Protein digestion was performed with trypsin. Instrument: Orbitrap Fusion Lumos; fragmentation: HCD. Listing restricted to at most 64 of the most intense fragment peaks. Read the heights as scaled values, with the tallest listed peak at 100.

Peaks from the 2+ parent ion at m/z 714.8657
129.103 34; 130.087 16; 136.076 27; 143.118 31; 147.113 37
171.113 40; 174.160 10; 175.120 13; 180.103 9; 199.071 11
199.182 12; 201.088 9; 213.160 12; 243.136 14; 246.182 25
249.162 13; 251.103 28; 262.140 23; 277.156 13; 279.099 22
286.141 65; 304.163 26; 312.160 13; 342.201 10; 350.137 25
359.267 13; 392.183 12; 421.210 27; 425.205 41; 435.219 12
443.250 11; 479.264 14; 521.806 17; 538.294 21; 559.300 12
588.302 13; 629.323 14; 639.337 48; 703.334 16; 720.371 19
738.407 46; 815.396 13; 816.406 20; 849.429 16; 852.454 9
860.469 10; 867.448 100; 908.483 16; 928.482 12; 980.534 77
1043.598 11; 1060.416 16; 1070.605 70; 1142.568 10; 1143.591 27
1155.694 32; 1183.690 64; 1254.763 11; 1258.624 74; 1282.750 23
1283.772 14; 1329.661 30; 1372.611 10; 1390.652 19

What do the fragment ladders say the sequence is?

Precursor m/z = 714.8657, charge = 2+, neutral mass = 1427.717 Da.

y-ion ladder, read starting at the C-terminus, from H2O plus a proton (19.018):
y1 147.113: +128.095 = K
y2 262.140: +115.027 = D
y3 425.205: +163.065 = Y
y4 538.294: +113.089 = L/I
y5 639.337: +101.043 = T
y6 738.407: +99.070 = V
y7 867.448: +129.041 = E
y8 980.534: +113.086 = L/I
y9 1143.591: +163.057 = Y
y10 1258.624: +115.033 = D
y11 1329.661: +71.037 = A
Last y ion to whole peptide (MH+): 99.06 = V

In the b series, reading runs from the N-terminus and begins at a proton (1.007):
b2 171.113: +170.106 = perhaps A + V, or G + L/I (order unknown)
b3 286.141: +115.028 = D

The peptide that matches is VADYLEVTIYDK, with a calculated mass of 1427.718 Da. The ladders do not distinguish L from I.

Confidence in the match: secure
Marked peaks:
867.448  y7
980.534  y8
1258.624  y10
286.141  b3
639.337  y5
738.407  y6
425.205  y3
171.113  b2
147.113  y1
129.103  y1-H2O
143.118  a2
1329.661  y11
251.103  int DY-CO
136.076  Imm-Y
1143.591  y9
350.137  int ADY
262.140  y2
279.099  int DY
538.294  y4
130.087  y1-NH3
243.136  int LE
249.162  int YL-CO
277.156  int YL
392.183  int DYL
443.250  int LEVT
342.201  int LEV